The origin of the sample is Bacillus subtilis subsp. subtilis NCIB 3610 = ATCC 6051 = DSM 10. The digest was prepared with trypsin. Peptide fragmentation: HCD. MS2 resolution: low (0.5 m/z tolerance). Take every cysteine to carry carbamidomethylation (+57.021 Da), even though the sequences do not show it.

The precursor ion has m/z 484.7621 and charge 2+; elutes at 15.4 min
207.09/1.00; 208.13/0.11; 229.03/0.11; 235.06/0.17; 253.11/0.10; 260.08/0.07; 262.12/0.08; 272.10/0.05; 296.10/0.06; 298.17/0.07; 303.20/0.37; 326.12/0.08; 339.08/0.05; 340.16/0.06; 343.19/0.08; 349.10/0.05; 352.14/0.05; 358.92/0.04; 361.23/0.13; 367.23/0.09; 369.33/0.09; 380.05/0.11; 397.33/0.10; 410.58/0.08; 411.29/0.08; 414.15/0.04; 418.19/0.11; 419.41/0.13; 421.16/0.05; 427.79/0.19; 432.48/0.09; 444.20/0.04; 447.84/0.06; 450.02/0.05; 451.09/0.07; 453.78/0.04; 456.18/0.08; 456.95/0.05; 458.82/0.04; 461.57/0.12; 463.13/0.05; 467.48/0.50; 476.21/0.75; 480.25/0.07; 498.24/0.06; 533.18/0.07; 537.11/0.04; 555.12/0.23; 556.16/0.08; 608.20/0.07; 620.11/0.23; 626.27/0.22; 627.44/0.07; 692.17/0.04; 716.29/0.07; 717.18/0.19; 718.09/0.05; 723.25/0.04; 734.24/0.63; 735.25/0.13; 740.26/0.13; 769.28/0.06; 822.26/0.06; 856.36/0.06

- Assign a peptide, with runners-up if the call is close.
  {"DHNIKVDK": "95%"}

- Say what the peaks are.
  476.21,p-H2O²⁺
235.06,b(2)-H2O
361.23,y(3)
253.11,b(2)
367.23,b(3)
343.19,y(3)-H2O
262.12,y(2)
480.25,b(4)
608.20,b(5)
339.08,a(3)
349.10,b(3)-H2O
463.13,b(4)-NH3

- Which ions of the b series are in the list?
  b2, b3, b4 and b5.